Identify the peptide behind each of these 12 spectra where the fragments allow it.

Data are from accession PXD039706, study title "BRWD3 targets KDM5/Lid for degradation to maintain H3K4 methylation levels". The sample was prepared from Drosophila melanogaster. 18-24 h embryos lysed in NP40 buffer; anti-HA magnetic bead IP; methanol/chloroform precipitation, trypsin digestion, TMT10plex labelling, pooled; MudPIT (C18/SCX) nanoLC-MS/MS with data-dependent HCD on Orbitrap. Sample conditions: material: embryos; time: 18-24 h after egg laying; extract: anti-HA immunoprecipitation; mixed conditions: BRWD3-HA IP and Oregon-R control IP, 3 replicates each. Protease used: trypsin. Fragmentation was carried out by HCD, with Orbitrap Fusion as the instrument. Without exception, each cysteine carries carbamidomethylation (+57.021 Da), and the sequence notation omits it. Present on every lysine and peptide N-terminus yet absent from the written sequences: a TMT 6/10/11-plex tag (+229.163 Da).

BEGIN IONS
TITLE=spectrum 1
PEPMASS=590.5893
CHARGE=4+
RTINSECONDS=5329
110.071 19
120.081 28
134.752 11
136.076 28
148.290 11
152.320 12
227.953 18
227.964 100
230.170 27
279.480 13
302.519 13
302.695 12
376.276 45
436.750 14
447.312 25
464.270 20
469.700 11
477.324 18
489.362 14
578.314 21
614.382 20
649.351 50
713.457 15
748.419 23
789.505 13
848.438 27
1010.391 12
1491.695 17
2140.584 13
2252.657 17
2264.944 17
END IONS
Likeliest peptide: AYNAVGEAITSAVAVVHTK (highly likely, 90%)
Ions assigned: 110.071: imm H, 136.076: imm Y, 230.170: tag ion, 376.276: y1, 464.270: b2, 477.324: y2, 578.314: b3, 614.382: y3, 649.351: b4, 713.457: y4, 748.419: b5

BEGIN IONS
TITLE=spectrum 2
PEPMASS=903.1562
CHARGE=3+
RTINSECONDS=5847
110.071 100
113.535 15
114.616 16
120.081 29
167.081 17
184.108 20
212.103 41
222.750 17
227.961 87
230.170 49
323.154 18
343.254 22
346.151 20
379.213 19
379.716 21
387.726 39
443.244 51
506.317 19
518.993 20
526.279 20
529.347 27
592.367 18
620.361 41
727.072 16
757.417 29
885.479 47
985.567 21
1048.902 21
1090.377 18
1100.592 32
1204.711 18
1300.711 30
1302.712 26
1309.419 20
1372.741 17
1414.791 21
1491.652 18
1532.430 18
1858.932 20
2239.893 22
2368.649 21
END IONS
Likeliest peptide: IYNHQPNPTLSIDEVLDILQR (highly likely, 90%)
Ions assigned: 110.071: imm H, 184.108: PN-CO internal, 212.103: PN internal, 230.170: tag ion, 343.254: b1, 379.213: b4^2, 443.244: b5^2, 506.317: b2, 529.347: y4, 592.367: a3, 620.361: b3, 757.417: b4, 885.479: b5, 985.567: y8, 1100.592: y9, 1300.711: y11

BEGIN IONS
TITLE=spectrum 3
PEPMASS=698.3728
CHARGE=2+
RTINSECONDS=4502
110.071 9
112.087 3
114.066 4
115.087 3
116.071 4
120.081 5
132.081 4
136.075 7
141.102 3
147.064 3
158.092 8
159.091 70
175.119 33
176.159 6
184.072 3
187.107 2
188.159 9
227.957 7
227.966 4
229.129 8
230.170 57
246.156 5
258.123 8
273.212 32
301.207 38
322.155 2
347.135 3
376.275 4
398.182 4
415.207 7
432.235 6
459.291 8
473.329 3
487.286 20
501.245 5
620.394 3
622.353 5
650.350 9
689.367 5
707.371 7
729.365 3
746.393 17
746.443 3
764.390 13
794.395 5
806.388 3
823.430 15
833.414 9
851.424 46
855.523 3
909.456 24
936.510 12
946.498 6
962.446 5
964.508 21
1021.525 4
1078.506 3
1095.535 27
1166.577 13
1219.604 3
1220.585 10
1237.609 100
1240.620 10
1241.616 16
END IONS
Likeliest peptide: AWYGGSLWAR (almost certain, 99%)
Ions assigned: 112.087: imm R-NH3, 136.075: imm Y, 158.092: y1-NH3, 159.091: imm W, 175.119: y1, 229.129: y2-NH3, 230.170: tag ion, 246.156: y2, 258.123: WA internal, 273.212: a1, 301.207: b1, 415.207: y3-NH3, 432.235: y3, 459.291: a2, 487.286: b2, 622.353: a3, 650.350: b3, 689.367: y6, 707.371: b4, 729.365: y7-NH3, 746.393: y7, 764.390: b5, 823.430: a6, 833.414: b6-H2O, 851.424: b6, 909.456: y8, 936.510: a7, 946.498: b7-H2O, 964.508: b7, 1078.506: y9-NH3, 1095.535: y9

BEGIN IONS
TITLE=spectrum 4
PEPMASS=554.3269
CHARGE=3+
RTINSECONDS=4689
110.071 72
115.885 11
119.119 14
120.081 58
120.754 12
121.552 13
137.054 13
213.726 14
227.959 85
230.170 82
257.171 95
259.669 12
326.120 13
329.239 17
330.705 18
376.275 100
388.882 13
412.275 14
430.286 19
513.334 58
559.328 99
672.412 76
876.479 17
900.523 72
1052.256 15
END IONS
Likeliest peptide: VTELLDTFHK (almost certain, 99%)
Ions assigned: 110.071: imm H, 120.081: imm F, 230.170: tag ion, 257.171: y2^2, 329.239: b1, 330.705: y3^2, 376.275: y1, 412.275: b2-H2O, 430.286: b2, 513.334: y2, 559.328: b3, 672.412: b4, 876.479: y5, 900.523: b6

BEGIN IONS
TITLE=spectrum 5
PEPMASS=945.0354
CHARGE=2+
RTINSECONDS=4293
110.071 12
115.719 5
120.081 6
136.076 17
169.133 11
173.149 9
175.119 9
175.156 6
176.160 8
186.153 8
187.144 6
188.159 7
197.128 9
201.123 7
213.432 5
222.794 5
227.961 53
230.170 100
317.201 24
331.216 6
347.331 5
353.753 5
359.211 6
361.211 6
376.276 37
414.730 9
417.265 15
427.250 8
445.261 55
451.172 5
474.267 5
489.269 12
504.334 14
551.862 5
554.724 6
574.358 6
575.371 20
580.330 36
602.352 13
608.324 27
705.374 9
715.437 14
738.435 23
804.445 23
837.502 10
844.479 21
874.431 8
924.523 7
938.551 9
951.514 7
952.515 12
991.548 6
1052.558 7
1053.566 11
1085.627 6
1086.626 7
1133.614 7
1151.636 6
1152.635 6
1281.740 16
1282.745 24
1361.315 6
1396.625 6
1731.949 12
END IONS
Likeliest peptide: SQYPVFTVYAQK (almost certain, 99%)
Ions assigned: 120.081: imm F, 136.076: imm Y, 169.133: PV-CO internal, 197.128: PV internal, 201.123: TV internal, 230.170: tag ion, 317.201: b1, 376.276: y1, 417.265: a2, 427.250: b2-H2O, 445.261: b2, 504.334: y2, 575.371: y3, 580.330: a3, 608.324: b3, 705.374: b4, 738.435: y4, 804.445: b5, 837.502: y5, 938.551: y6, 951.514: b6, 1052.558: b7, 1085.627: y7, 1086.626: y7 iso1, 1133.614: b8-H2O, 1151.636: b8, 1152.635: b8 iso1, 1281.740: y9, 1282.745: y9 iso1

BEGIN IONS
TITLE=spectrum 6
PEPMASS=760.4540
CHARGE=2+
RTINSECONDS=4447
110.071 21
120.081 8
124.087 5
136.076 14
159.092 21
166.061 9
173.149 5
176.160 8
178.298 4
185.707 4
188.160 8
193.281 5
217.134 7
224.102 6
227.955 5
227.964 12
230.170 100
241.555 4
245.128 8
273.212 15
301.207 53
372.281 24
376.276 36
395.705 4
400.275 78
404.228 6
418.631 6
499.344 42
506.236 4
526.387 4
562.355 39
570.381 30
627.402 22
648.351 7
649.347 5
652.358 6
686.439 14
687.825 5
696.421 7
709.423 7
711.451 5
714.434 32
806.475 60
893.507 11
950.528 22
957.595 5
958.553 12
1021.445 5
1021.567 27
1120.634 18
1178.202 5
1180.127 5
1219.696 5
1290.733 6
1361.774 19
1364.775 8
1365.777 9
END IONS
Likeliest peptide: AVVAGSPFWK (almost certain, 99%)
Ions assigned: 120.081: imm F, 159.092: imm W, 217.134: PF-CO internal, 230.170: tag ion, 245.128: PF internal, 273.212: a1, 301.207: b1, 372.281: a2, 376.276: y1, 400.275: b2, 499.344: b3, 562.355: y2, 570.381: b4, 627.402: b5, 686.439: a6, 696.421: b6-H2O, 709.423: y3, 714.434: b6, 806.475: y4, 893.507: y5, 950.528: y6, 958.553: b8, 1021.567: y7, 1120.634: y8, 1219.696: y9

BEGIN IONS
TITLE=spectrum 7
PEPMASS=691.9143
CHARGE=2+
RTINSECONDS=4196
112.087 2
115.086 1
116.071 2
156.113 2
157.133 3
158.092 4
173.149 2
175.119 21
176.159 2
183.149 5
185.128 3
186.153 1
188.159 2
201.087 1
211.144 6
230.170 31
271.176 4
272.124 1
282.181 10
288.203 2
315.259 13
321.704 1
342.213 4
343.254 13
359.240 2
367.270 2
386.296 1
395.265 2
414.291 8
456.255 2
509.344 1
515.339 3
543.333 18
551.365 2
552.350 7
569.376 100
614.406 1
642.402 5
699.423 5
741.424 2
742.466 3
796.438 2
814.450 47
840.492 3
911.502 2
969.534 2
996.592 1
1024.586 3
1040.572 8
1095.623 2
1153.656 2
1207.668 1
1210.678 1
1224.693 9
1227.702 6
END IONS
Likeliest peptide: IAEVGDPLALR (almost certain, 99%)
Ions assigned: 112.087: imm R-NH3, 157.133: LA-CO internal, 158.092: y1-NH3, 175.119: y1, 183.149: PL-CO internal, 185.128: LA internal, 201.087: AE internal, 211.144: PL internal, 230.170: tag ion, 271.176: y2-NH3, 272.124: VGD internal, 282.181: PLA internal, 288.203: y2, 315.259: a1, 342.213: y3-NH3, 343.254: b1, 359.240: y3, 386.296: a2, 395.265: PLAL internal, 414.291: b2, 515.339: a3, 543.333: b3, 552.350: y5-NH3, 569.376: y5, 614.406: a4, 642.402: b4, 699.423: b5, 741.424: y7, 796.438: b6-H2O, 814.450: b6, 840.492: y8, 911.502: b7, 969.534: y9, 996.592: a8, 1024.586: b8, 1040.572: y10, 1095.623: b9

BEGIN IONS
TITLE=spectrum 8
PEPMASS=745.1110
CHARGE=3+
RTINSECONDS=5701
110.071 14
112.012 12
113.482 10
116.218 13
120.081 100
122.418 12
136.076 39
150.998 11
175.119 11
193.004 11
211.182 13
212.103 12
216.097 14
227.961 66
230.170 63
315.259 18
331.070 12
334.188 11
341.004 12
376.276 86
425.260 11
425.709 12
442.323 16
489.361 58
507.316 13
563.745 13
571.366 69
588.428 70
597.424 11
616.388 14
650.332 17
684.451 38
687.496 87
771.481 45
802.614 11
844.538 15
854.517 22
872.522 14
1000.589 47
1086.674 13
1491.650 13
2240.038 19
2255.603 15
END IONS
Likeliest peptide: LVELSTQFADNVVVLK (almost certain, 99%)
Ions assigned: 120.081: imm F, 230.170: tag ion, 315.259: a1, 376.276: y1, 442.323: b2, 489.361: y2, 571.366: b3, 588.428: y3, 684.451: b4, 687.496: y4, 771.481: b5, 844.538: a6, 854.517: b6-H2O, 872.522: b6, 1000.589: b7, 1086.674: y8

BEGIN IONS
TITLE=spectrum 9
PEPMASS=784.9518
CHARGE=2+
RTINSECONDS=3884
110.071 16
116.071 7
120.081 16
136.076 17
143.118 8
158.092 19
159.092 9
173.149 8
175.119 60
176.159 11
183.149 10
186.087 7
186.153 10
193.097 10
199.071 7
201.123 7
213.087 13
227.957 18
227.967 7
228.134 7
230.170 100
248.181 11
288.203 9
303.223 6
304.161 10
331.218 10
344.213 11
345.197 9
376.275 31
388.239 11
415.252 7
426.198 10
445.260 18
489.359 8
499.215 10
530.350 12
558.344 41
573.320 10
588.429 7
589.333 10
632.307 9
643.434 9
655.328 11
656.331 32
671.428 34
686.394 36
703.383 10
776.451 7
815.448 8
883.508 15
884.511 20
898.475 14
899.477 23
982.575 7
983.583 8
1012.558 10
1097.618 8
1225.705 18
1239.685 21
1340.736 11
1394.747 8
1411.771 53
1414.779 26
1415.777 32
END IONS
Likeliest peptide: TGGLLPDVNANIR (almost certain, 99%)
Ions assigned: 158.092: y1-NH3, 175.119: y1, 228.134: GGL internal, 230.170: tag ion, 288.203: y2, 303.223: a1, 331.218: b1, 388.239: b2, 426.198: PDVN internal, 445.260: b3, 530.350: a4, 558.344: b4, 643.434: a5, 671.428: b5, 686.394: y6, 883.508: b7, 898.475: y8, 982.575: b8, 983.583: b8 iso1

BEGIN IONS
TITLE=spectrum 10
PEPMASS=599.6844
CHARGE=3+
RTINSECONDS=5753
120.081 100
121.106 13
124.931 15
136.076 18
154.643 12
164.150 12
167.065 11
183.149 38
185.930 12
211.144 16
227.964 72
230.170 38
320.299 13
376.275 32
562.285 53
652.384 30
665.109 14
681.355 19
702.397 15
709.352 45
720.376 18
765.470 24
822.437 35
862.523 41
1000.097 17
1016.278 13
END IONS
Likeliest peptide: TACFLIPLFEK (almost certain, 99%)
Ions assigned: 120.081: imm F, 183.149: IP-CO internal, 211.144: IP internal, 230.170: tag ion, 376.275: y1, 562.285: b3, 652.384: y3, 681.355: a4, 709.352: b4, 765.470: y4, 822.437: b5, 862.523: y5

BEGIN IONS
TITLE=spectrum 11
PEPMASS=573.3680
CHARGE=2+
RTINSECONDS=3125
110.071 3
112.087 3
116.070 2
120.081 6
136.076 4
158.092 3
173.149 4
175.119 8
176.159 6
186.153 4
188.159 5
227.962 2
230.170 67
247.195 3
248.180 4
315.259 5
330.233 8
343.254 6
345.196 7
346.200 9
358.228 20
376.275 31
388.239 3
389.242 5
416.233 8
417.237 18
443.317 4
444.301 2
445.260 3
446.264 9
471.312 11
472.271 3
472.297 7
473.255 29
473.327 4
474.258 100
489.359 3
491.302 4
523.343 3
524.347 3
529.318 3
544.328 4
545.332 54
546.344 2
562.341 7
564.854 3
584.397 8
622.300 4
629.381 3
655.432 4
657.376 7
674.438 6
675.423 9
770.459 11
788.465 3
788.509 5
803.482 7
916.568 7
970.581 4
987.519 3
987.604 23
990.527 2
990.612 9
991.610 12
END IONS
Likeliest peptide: no reliable match

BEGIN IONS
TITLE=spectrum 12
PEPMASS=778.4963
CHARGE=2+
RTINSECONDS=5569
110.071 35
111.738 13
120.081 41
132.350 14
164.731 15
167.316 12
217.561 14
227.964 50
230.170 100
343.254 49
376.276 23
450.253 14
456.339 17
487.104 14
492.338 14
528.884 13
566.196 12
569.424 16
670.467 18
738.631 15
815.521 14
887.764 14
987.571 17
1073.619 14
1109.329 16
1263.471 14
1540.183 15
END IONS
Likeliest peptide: LILTYLYAK (more likely than not, 80%) or none of these (less likely, 20%)
Ions assigned: 230.170: tag ion, 343.254: b1, 376.276: y1, 456.339: b2, 569.424: b3, 670.467: b4, 815.521: b5-H2O, 987.571: y6